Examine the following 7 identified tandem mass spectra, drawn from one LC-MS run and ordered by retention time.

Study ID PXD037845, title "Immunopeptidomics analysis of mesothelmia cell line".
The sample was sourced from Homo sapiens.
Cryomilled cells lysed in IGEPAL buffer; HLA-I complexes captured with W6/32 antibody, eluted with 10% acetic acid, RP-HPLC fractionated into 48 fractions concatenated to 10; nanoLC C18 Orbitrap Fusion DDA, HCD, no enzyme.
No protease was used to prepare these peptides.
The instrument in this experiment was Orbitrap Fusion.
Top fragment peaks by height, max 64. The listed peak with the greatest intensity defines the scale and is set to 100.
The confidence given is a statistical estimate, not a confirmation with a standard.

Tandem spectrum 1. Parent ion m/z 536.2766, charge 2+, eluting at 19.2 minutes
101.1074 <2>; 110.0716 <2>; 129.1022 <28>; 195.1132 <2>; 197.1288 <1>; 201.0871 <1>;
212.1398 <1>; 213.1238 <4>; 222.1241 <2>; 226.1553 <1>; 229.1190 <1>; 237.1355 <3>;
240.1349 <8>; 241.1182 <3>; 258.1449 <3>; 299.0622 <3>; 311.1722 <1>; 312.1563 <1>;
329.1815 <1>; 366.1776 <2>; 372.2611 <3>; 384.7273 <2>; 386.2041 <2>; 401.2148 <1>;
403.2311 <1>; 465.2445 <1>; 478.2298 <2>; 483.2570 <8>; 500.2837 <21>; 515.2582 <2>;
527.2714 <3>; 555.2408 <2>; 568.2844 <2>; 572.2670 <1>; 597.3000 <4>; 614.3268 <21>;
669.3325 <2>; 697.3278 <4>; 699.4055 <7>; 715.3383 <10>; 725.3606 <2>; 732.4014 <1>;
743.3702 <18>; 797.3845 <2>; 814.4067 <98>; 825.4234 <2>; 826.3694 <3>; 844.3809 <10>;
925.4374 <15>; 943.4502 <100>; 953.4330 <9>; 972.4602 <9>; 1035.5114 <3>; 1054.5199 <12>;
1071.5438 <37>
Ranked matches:
- KEAENPREV, near certain, 99%
Ion assignments:
101.1074 <2> (a(1)); 110.0716 <2> (unassigned); 129.1022 <28> (unassigned); 195.1132 <2> (unassigned); 197.1288 <1> (unassigned); 201.0871 <1> (EA internal);
212.1398 <1> (unassigned); 213.1238 <4> (unassigned); 222.1241 <2> (unassigned); 226.1553 <1> (unassigned); 229.1190 <1> (y(2)-H2O); 237.1355 <3> (unassigned);
240.1349 <8> (b(2)-H2O); 241.1182 <3> (b(2)-NH3); 258.1449 <3> (b(2)); 299.0622 <3> (unassigned); 311.1722 <1> (b(3)-H2O); 312.1563 <1> (b(3)-NH3);
329.1815 <1> (b(3)); 366.1776 <2> (unassigned); 372.2611 <3> (unassigned); 384.7273 <2> (unassigned); 386.2041 <2> (y(3)-NH3); 401.2148 <1> (unassigned);
403.2311 <1> (y(3)); 465.2445 <1> (unassigned); 478.2298 <2> (unassigned); 483.2570 <8> (y(4)-NH3); 500.2837 <21> (y(4)); 515.2582 <2> (unassigned);
527.2714 <3> (prec-H2O++); 555.2408 <2> (b(5)-NH3); 568.2844 <2> (unassigned); 572.2670 <1> (b(5)); 597.3000 <4> (y(5)-NH3); 614.3268 <21> (y(5));
669.3325 <2> (unassigned); 697.3278 <4> (unassigned); 699.4055 <7> (unassigned); 715.3383 <10> (unassigned); 725.3606 <2> (y(6)-H2O); 732.4014 <1> (unassigned);
743.3702 <18> (y(6)); 797.3845 <2> (y(7)-NH3); 814.4067 <98> (y(7)); 825.4234 <2> (b(7)); 826.3694 <3> (unassigned); 844.3809 <10> (unassigned);
925.4374 <15> (y(8)-H2O); 943.4502 <100> (y(8)); 953.4330 <9> (unassigned); 972.4602 <9> (unassigned); 1035.5114 <3> (unassigned); 1054.5199 <12> (unassigned);
1071.5438 <37> (prec)

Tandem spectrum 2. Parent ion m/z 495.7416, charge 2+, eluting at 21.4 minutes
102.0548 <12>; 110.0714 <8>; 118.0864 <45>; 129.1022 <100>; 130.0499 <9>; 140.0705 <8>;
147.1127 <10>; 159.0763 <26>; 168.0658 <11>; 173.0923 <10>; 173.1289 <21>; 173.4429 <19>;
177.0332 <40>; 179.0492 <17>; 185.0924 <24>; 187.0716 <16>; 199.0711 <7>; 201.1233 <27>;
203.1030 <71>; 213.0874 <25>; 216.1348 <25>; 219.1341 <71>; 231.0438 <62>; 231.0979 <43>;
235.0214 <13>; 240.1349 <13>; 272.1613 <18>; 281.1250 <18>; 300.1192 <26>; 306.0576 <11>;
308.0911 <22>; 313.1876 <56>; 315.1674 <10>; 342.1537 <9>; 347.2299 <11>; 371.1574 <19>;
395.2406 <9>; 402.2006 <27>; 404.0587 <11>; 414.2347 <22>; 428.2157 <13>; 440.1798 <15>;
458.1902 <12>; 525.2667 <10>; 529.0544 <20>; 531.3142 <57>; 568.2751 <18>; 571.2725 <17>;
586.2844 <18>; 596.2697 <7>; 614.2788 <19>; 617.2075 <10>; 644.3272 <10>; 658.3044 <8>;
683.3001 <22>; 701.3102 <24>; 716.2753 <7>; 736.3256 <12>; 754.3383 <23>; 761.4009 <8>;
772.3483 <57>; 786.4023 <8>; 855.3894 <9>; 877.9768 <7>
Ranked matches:
- GEKSPDSATV, near certain, 99%
Ion assignments:
102.0548 <12> (immonium E); 110.0714 <8> (unassigned); 118.0864 <45> (y(1)); 129.1022 <100> (unassigned); 130.0499 <9> (unassigned); 140.0705 <8> (unassigned);
147.1127 <10> (unassigned); 159.0763 <26> (a(2)); 168.0658 <11> (unassigned); 173.0923 <10> (unassigned); 173.1289 <21> (unassigned); 173.4429 <19> (unassigned);
177.0332 <40> (unassigned); 179.0492 <17> (unassigned); 185.0924 <24> (unassigned); 187.0716 <16> (b(2)); 199.0711 <7> (unassigned); 201.1233 <27> (y(2)-H2O);
203.1030 <71> (unassigned); 213.0874 <25> (unassigned); 216.1348 <25> (unassigned); 219.1341 <71> (y(2)); 231.0438 <62> (unassigned); 231.0979 <43> (unassigned);
235.0214 <13> (unassigned); 240.1349 <13> (unassigned); 272.1613 <18> (y(3)-H2O); 281.1250 <18> (unassigned); 300.1192 <26> (SPD internal); 306.0576 <11> (unassigned);
308.0911 <22> (unassigned); 313.1876 <56> (KSP internal); 315.1674 <10> (b(3)); 342.1537 <9> (b(7)-H2O++); 347.2299 <11> (unassigned); 371.1574 <19> (PDSA internal);
395.2406 <9> (unassigned); 402.2006 <27> (b(4)); 404.0587 <11> (unassigned); 414.2347 <22> (unassigned); 428.2157 <13> (KSPD internal); 440.1798 <15> (unassigned);
458.1902 <12> (unassigned); 525.2667 <10> (unassigned); 529.0544 <20> (unassigned); 531.3142 <57> (unassigned); 568.2751 <18> (unassigned); 571.2725 <17> (y(6)-H2O);
586.2844 <18> (a(6)); 596.2697 <7> (b(6)-H2O); 614.2788 <19> (b(6)); 617.2075 <10> (unassigned); 644.3272 <10> (unassigned); 658.3044 <8> (y(7)-H2O);
683.3001 <22> (b(7)-H2O); 701.3102 <24> (b(7)); 716.2753 <7> (unassigned); 736.3256 <12> (unassigned); 754.3383 <23> (b(8)-H2O); 761.4009 <8> (unassigned);
772.3483 <57> (b(8)); 786.4023 <8> (y(8)-H2O); 855.3894 <9> (b(9)-H2O); 877.9768 <7> (unassigned)

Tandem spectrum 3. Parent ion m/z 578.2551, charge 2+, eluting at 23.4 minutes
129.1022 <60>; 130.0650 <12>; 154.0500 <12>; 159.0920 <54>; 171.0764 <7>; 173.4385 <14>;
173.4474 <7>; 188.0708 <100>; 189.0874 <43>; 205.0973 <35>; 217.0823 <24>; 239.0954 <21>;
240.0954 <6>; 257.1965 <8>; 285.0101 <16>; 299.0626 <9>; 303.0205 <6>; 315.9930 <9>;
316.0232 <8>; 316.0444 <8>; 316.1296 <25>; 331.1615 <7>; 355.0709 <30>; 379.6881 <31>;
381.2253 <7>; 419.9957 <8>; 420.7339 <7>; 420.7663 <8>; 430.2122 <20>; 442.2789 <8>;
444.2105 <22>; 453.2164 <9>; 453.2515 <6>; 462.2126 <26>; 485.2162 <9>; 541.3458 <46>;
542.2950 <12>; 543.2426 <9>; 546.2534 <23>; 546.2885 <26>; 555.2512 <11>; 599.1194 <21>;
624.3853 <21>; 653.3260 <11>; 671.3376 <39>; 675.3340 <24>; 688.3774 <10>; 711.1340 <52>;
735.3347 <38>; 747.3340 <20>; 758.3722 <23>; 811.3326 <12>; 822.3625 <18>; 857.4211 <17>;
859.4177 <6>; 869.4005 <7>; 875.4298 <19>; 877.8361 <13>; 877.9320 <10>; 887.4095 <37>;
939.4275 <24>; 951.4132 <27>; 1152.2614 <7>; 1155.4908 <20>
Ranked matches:
- SEKKSDM(ox)EW, near certain, 99%
Ion assignments:
129.1022 <60> (unassigned); 130.0650 <12> (unassigned); 154.0500 <12> (unassigned); 159.0920 <54> (immonium W); 171.0764 <7> (unassigned); 173.4385 <14> (unassigned);
173.4474 <7> (unassigned); 188.0708 <100> (unassigned); 189.0874 <43> (a(2)); 205.0973 <35> (y(1)); 217.0823 <24> (b(2)); 239.0954 <21> (unassigned);
240.0954 <6> (unassigned); 257.1965 <8> (unassigned); 285.0101 <16> (unassigned); 299.0626 <9> (unassigned); 303.0205 <6> (unassigned); 315.9930 <9> (unassigned);
316.0232 <8> (unassigned); 316.0444 <8> (unassigned); 316.1296 <25> (y(2)-H2O); 331.1615 <7> (KSD internal); 355.0709 <30> (unassigned); 379.6881 <31> (unassigned);
381.2253 <7> (unassigned); 419.9957 <8> (unassigned); 420.7339 <7> (unassigned); 420.7663 <8> (unassigned); 430.2122 <20> (unassigned); 442.2789 <8> (unassigned);
444.2105 <22> (unassigned); 453.2164 <9> (unassigned); 453.2515 <6> (unassigned); 462.2126 <26> (unassigned); 485.2162 <9> (unassigned); 541.3458 <46> (unassigned);
542.2950 <12> (b(5)-H2O); 543.2426 <9> (unassigned); 546.2534 <23> (prec-CH4SO++); 546.2885 <26> (unassigned); 555.2512 <11> (unassigned); 599.1194 <21> (unassigned);
624.3853 <21> (unassigned); 653.3260 <11> (unassigned); 671.3376 <39> (unassigned); 675.3340 <24> (b(6)); 688.3774 <10> (unassigned); 711.1340 <52> (unassigned);
735.3347 <38> (unassigned); 747.3340 <20> (y(6)-CH4SO); 758.3722 <23> (b(7)-CH4SO); 811.3326 <12> (y(6)); 822.3625 <18> (b(7)); 857.4211 <17> (unassigned);
859.4177 <6> (unassigned); 869.4005 <7> (unassigned); 875.4298 <19> (y(7)-CH4SO); 877.8361 <13> (unassigned); 877.9320 <10> (unassigned); 887.4095 <37> (b(8)-CH4SO);
939.4275 <24> (y(7)); 951.4132 <27> (b(8)); 1152.2614 <7> (unassigned); 1155.4908 <20> (unassigned)

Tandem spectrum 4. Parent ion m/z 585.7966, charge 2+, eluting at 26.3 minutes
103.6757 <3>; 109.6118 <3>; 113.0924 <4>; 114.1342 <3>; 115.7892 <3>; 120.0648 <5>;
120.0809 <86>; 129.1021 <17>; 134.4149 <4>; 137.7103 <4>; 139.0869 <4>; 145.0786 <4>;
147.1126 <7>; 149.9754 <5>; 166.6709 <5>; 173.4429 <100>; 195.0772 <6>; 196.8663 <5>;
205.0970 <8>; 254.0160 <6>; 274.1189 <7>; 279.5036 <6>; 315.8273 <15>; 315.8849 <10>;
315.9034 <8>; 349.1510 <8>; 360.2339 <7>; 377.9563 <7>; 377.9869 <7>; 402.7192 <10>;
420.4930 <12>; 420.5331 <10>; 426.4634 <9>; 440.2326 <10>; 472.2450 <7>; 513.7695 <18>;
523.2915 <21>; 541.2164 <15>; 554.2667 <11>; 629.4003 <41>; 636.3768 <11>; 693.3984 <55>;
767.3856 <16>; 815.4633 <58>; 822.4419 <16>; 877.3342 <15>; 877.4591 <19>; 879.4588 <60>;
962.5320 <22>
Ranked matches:
- GSFGEGLTM(ox)KK, near certain, 99%
Ion assignments:
103.6757 <3> (unassigned); 109.6118 <3> (unassigned); 113.0924 <4> (unassigned); 114.1342 <3> (unassigned); 115.7892 <3> (unassigned); 120.0648 <5> (unassigned);
120.0809 <86> (immonium F); 129.1021 <17> (y(1)-H2O); 134.4149 <4> (unassigned); 137.7103 <4> (unassigned); 139.0869 <4> (unassigned); 145.0786 <4> (unassigned);
147.1126 <7> (y(1)); 149.9754 <5> (unassigned); 166.6709 <5> (unassigned); 173.4429 <100> (unassigned); 195.0772 <6> (unassigned); 196.8663 <5> (unassigned);
205.0970 <8> (unassigned); 254.0160 <6> (unassigned); 274.1189 <7> (b(3)-H2O); 279.5036 <6> (unassigned); 315.8273 <15> (unassigned); 315.8849 <10> (unassigned);
315.9034 <8> (unassigned); 349.1510 <8> (b(4)); 360.2339 <7> (unassigned); 377.9563 <7> (unassigned); 377.9869 <7> (unassigned); 402.7192 <10> (y(7)-H2O++);
420.4930 <12> (unassigned); 420.5331 <10> (unassigned); 426.4634 <9> (unassigned); 440.2326 <10> (y(8)++); 472.2450 <7> (unassigned); 513.7695 <18> (y(9)++);
523.2915 <21> (y(4)); 541.2164 <15> (unassigned); 554.2667 <11> (unassigned); 629.4003 <41> (y(6)-CH4SO); 636.3768 <11> (y(5)); 693.3984 <55> (y(6));
767.3856 <16> (unassigned); 815.4633 <58> (y(8)-CH4SO); 822.4419 <16> (y(7)); 877.3342 <15> (unassigned); 877.4591 <19> (unassigned); 879.4588 <60> (y(8));
962.5320 <22> (y(9)-CH4SO)

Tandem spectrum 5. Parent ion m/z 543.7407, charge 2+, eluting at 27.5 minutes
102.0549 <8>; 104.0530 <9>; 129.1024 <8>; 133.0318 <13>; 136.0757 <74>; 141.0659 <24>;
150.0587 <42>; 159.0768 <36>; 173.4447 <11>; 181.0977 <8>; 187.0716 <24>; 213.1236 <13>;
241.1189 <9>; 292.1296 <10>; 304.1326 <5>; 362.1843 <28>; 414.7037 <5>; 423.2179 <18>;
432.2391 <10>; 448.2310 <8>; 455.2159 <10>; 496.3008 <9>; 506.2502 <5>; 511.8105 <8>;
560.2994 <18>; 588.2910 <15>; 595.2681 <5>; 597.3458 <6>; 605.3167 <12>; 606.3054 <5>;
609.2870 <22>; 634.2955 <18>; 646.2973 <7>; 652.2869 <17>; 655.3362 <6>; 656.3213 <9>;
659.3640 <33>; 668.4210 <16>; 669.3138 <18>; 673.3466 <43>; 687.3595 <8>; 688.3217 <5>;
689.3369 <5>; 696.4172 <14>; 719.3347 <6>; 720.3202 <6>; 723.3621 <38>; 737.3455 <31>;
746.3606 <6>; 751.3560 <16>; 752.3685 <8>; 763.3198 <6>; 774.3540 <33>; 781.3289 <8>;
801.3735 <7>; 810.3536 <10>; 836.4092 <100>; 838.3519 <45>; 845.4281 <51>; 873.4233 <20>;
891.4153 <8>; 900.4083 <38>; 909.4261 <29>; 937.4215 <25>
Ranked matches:
- GEYQRM(ox)GVM, near certain, 99%
Ion assignments:
102.0549 <8> (immonium E); 104.0530 <9> (immonium M); 129.1024 <8> (unassigned); 133.0318 <13> (unassigned); 136.0757 <74> (immonium Y); 141.0659 <24> (unassigned);
150.0587 <42> (y(1)); 159.0768 <36> (a(2)); 173.4447 <11> (unassigned); 181.0977 <8> (unassigned); 187.0716 <24> (b(2)); 213.1236 <13> (unassigned);
241.1189 <9> (unassigned); 292.1296 <10> (unassigned); 304.1326 <5> (M(ox)GV internal); 362.1843 <28> (unassigned); 414.7037 <5> (unassigned); 423.2179 <18> (unassigned);
432.2391 <10> (unassigned); 448.2310 <8> (YQR internal); 455.2159 <10> (unassigned); 496.3008 <9> (unassigned); 506.2502 <5> (unassigned); 511.8105 <8> (unassigned);
560.2994 <18> (unassigned); 588.2910 <15> (unassigned); 595.2681 <5> (YQRM(ox) internal); 597.3458 <6> (unassigned); 605.3167 <12> (unassigned); 606.3054 <5> (unassigned);
609.2870 <22> (y(5)); 634.2955 <18> (b(5)); 646.2973 <7> (unassigned); 652.2869 <17> (unassigned); 655.3362 <6> (unassigned); 656.3213 <9> (unassigned);
659.3640 <33> (unassigned); 668.4210 <16> (unassigned); 669.3138 <18> (unassigned); 673.3466 <43> (y(6)-CH4SO); 687.3595 <8> (unassigned); 688.3217 <5> (unassigned);
689.3369 <5> (unassigned); 696.4172 <14> (unassigned); 719.3347 <6> (unassigned); 720.3202 <6> (y(6)-NH3); 723.3621 <38> (unassigned); 737.3455 <31> (y(6));
746.3606 <6> (unassigned); 751.3560 <16> (unassigned); 752.3685 <8> (unassigned); 763.3198 <6> (b(6)-H2O); 774.3540 <33> (b(7)-CH4SO); 781.3289 <8> (b(6));
801.3735 <7> (unassigned); 810.3536 <10> (a(7)); 836.4092 <100> (y(7)-CH4SO); 838.3519 <45> (b(7)); 845.4281 <51> (unassigned); 873.4233 <20> (b(8)-CH4SO);
891.4153 <8> (unassigned); 900.4083 <38> (y(7)); 909.4261 <29> (a(8)); 937.4215 <25> (b(8))

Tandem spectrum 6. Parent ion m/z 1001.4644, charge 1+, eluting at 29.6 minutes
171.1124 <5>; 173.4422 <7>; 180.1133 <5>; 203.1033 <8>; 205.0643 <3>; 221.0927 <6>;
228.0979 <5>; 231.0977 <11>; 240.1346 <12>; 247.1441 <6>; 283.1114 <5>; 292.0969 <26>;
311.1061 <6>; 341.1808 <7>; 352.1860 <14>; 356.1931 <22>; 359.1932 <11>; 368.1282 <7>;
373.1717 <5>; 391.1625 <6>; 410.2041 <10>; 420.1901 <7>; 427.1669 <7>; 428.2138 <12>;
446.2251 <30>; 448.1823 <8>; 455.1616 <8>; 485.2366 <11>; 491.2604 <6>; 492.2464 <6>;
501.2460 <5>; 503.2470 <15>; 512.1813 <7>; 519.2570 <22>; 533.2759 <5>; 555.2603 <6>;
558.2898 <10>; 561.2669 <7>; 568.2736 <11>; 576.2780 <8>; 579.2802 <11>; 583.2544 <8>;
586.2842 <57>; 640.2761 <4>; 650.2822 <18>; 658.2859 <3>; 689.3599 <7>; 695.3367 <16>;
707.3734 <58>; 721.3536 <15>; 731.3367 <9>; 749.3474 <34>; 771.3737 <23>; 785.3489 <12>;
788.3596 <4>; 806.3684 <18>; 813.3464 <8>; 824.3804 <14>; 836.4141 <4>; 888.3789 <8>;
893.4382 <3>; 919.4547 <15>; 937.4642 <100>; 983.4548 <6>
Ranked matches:
- TEKSGM(ox)YGI, near certain, 99%
Ion assignments:
171.1124 <5> (y(2)-H2O); 173.4422 <7> (unassigned); 180.1133 <5> (unassigned); 203.1033 <8> (a(2)); 205.0643 <3> (unassigned); 221.0927 <6> (unassigned);
228.0979 <5> (unassigned); 231.0977 <11> (b(2)); 240.1346 <12> (unassigned); 247.1441 <6> (unassigned); 283.1114 <5> (unassigned); 292.0969 <26> (SGM(ox) internal);
311.1061 <6> (unassigned); 341.1808 <7> (unassigned); 352.1860 <14> (y(3)); 356.1931 <22> (unassigned); 359.1932 <11> (b(3)); 368.1282 <7> (GM(ox)Y internal);
373.1717 <5> (unassigned); 391.1625 <6> (unassigned); 410.2041 <10> (unassigned); 420.1901 <7> (KSGM(ox) internal); 427.1669 <7> (unassigned); 428.2138 <12> (b(4)-H2O);
446.2251 <30> (b(4)); 448.1823 <8> (unassigned); 455.1616 <8> (SGM(ox)Y internal); 485.2366 <11> (b(5)-H2O); 491.2604 <6> (unassigned); 492.2464 <6> (y(5)-CH4SO);
501.2460 <5> (unassigned); 503.2470 <15> (b(5)); 512.1813 <7> (unassigned); 519.2570 <22> (unassigned); 533.2759 <5> (unassigned); 555.2603 <6> (unassigned);
558.2898 <10> (unassigned); 561.2669 <7> (unassigned); 568.2736 <11> (unassigned); 576.2780 <8> (unassigned); 579.2802 <11> (y(6)-CH4SO); 583.2544 <8> (unassigned);
586.2842 <57> (b(6)-CH4SO); 640.2761 <4> (unassigned); 650.2822 <18> (b(6)); 658.2859 <3> (unassigned); 689.3599 <7> (unassigned); 695.3367 <16> (unassigned);
707.3734 <58> (y(7)-CH4SO); 721.3536 <15> (unassigned); 731.3367 <9> (unassigned); 749.3474 <34> (b(7)-CH4SO); 771.3737 <23> (y(7)); 785.3489 <12> (a(7));
788.3596 <4> (unassigned); 806.3684 <18> (b(8)-CH4SO); 813.3464 <8> (b(7)); 824.3804 <14> (unassigned); 836.4141 <4> (y(8)-CH4SO); 888.3789 <8> (unassigned);
893.4382 <3> (unassigned); 919.4547 <15> (unassigned); 937.4642 <100> (prec-CH4SO); 983.4548 <6> (prec-H2O)

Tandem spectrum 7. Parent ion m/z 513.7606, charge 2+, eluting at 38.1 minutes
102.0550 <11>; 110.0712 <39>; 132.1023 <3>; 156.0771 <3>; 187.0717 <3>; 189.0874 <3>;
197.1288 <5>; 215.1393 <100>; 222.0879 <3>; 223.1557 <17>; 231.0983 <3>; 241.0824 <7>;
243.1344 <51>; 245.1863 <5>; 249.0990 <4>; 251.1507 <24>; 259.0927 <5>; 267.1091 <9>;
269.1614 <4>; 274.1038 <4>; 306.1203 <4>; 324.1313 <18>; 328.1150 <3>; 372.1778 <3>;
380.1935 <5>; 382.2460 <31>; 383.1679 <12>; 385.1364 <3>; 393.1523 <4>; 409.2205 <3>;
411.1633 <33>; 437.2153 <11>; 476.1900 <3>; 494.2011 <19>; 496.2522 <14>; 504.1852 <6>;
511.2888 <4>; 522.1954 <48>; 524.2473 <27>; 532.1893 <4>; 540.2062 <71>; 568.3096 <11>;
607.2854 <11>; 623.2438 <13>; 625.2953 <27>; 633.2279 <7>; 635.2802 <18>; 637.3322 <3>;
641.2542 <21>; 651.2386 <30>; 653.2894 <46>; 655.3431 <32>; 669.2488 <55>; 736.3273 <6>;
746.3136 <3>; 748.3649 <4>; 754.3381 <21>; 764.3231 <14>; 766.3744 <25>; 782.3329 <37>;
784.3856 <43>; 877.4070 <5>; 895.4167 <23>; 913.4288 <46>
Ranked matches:
- IEESGEHII, near certain, 99%
Ion assignments:
102.0550 <11> (immonium E); 110.0712 <39> (immonium H); 132.1023 <3> (y(1)); 156.0771 <3> (unassigned); 187.0717 <3> (GE internal); 189.0874 <3> (unassigned);
197.1288 <5> (unassigned); 215.1393 <100> (a(2)); 222.0879 <3> (unassigned); 223.1557 <17> (HI-CO internal); 231.0983 <3> (EE-CO internal); 241.0824 <7> (EE-H2O internal);
243.1344 <51> (b(2)); 245.1863 <5> (y(2)); 249.0990 <4> (EH-H2O internal); 251.1507 <24> (HI internal); 259.0927 <5> (EE internal); 267.1091 <9> (EH internal);
269.1614 <4> (unassigned); 274.1038 <4> (ESG internal); 306.1203 <4> (GEH-H2O internal); 324.1313 <18> (GEH internal); 328.1150 <3> (unassigned); 372.1778 <3> (b(3));
380.1935 <5> (EHI internal); 382.2460 <31> (y(3)); 383.1679 <12> (unassigned); 385.1364 <3> (unassigned); 393.1523 <4> (unassigned); 409.2205 <3> (unassigned);
411.1633 <33> (SGEH internal); 437.2153 <11> (GEHI internal); 476.1900 <3> (unassigned); 494.2011 <19> (unassigned); 496.2522 <14> (unassigned); 504.1852 <6> (unassigned);
511.2888 <4> (y(4)); 522.1954 <48> (unassigned); 524.2473 <27> (unassigned); 532.1893 <4> (unassigned); 540.2062 <71> (unassigned); 568.3096 <11> (y(5));
607.2854 <11> (unassigned); 623.2438 <13> (unassigned); 625.2953 <27> (unassigned); 633.2279 <7> (unassigned); 635.2802 <18> (unassigned); 637.3322 <3> (y(6)-H2O);
641.2542 <21> (unassigned); 651.2386 <30> (unassigned); 653.2894 <46> (unassigned); 655.3431 <32> (y(6)); 669.2488 <55> (unassigned); 736.3273 <6> (unassigned);
746.3136 <3> (unassigned); 748.3649 <4> (unassigned); 754.3381 <21> (a(7)); 764.3231 <14> (b(7)-H2O); 766.3744 <25> (y(7)-H2O); 782.3329 <37> (b(7));
784.3856 <43> (y(7)); 877.4070 <5> (b(8)-H2O); 895.4167 <23> (b(8)); 913.4288 <46> (y(8))